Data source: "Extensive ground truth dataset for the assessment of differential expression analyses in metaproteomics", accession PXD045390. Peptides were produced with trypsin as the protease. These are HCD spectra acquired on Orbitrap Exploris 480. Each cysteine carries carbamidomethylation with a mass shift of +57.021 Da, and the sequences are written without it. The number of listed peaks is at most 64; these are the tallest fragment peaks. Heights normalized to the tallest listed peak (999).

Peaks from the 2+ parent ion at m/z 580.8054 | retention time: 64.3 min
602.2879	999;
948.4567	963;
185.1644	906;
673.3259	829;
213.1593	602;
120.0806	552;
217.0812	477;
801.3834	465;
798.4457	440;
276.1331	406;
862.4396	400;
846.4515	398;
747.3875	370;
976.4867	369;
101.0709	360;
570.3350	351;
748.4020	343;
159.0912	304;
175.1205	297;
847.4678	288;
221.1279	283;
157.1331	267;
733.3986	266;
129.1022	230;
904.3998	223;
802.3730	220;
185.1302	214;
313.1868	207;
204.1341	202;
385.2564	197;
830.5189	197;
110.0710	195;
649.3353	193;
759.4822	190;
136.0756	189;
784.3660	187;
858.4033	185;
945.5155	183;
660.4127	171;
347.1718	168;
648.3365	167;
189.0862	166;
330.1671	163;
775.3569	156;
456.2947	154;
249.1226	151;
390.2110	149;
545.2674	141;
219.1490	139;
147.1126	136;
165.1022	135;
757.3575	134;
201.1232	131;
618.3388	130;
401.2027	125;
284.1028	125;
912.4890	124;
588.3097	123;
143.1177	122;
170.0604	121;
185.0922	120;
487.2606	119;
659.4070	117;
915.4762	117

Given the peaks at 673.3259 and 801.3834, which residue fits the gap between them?
Peak-to-peak difference 128.0575; matches glutamine (Q), residue mass 128.0586.

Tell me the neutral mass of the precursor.
1159.596 Da. Working: subtract the proton mass 1.00728 from the m/z, then multiply by 2.

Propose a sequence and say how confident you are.
- VIFQAPDTNR (prob. 99%)

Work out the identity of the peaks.
602.2879 (y5), 948.4567 (y8), 185.1644 (a2), 673.3259 (y6), 213.1593 (b2), 120.0806 (immonium F), 801.3834 (y7), 101.0709 (immonium Q), 175.1205 (y1), 784.3660 (y7-NH3), 347.1718 (FQA internal), 390.2110 (y3), 401.2027 (y7^2)
Likely co-fragmented peptide: WNEYNAPLR, charge 2, m/z 581.78; its peaks: 385.2564 (y3), 456.2947 (y4), 570.3350 (y5), 733.3986 (y6), 862.4396 (y7), 976.4867 (y8)